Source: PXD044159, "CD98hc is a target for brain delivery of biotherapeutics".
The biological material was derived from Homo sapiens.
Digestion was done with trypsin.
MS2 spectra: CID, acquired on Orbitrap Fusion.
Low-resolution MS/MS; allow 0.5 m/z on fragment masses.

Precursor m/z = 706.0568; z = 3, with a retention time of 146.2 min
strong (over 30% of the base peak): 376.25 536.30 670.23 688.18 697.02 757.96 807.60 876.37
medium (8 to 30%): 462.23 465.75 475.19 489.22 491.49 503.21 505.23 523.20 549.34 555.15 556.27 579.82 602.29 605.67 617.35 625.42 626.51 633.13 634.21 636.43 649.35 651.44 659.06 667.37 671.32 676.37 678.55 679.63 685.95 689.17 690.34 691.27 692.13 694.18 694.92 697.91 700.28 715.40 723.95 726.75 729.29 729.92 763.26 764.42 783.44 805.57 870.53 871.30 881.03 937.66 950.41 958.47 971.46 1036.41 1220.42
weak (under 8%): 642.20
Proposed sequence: IELFVGGELIDPADDRK[TMT6plex] (very high)
Modifications: a TMT 6/10/11-plex tag on K17
Elemental formula: C92[13C]4H155N22[15N]O30
Calculated monoisotopic mass: 2115.1415 Da
Bond coverage: 10 of 16
Species: Homo sapiens
Observed mass: 2115.149 Da
Order not fixed by the main ion series: I1-E2, G7-E8, D11-P12, A13-R16
Matched peaks: 757.96 y12++, 376.25 y1, 807.60 y13++, 536.30 b10++, 881.03 y14++, 579.82 y8++, 937.66 y15++, 636.43 y9++, 602.29 b5, 729.29 y11++, 700.28 precursor-H2O+++, 503.21 b4, 958.47 b9, 642.20 b12++